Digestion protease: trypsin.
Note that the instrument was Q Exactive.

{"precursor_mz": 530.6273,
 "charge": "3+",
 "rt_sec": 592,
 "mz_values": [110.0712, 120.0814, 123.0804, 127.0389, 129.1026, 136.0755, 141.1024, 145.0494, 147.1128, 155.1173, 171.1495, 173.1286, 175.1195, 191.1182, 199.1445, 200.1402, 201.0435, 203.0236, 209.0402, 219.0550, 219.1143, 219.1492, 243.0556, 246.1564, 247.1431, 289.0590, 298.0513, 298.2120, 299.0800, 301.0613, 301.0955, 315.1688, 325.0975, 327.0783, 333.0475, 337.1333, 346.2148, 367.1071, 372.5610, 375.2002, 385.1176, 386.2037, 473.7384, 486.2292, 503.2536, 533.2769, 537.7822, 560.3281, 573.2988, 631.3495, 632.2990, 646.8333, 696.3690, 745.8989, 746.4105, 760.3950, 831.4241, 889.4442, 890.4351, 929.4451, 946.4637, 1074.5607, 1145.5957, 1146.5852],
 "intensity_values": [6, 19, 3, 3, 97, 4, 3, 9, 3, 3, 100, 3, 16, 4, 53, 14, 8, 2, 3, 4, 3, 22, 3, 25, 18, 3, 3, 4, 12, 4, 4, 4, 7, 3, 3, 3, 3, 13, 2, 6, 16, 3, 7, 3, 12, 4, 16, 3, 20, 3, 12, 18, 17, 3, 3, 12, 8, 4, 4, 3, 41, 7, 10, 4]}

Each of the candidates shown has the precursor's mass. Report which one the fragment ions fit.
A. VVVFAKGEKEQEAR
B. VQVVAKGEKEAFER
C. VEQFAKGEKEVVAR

A, which is VVVFAKGEKEQEAR.

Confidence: confident, 99%
Ion assignments:
imm. F	120.0814
a2+	171.1495
y1+	175.1195
internal FA-CO	191.1182
b2+	199.1445
internal AK	200.1402
internal FA	219.1143
internal VF-CO	219.1492
y2+	246.1564
internal VF	247.1431
b3+	298.2120
internal KGE	315.1688
internal VVF	346.2148
y3+	375.2002
internal KEQ	386.2037
y8++	473.7384
y4-NH3+	486.2292
y4+	503.2536
y9++	537.7822
y10++	573.2988
y5+	632.2990
y11++	646.8333
y12++	696.3690
y13++	745.8989
y6+	760.3950
y7+	889.4442
y8-NH3+	929.4451
y8+	946.4637
y9+	1074.5607
y10+	1145.5957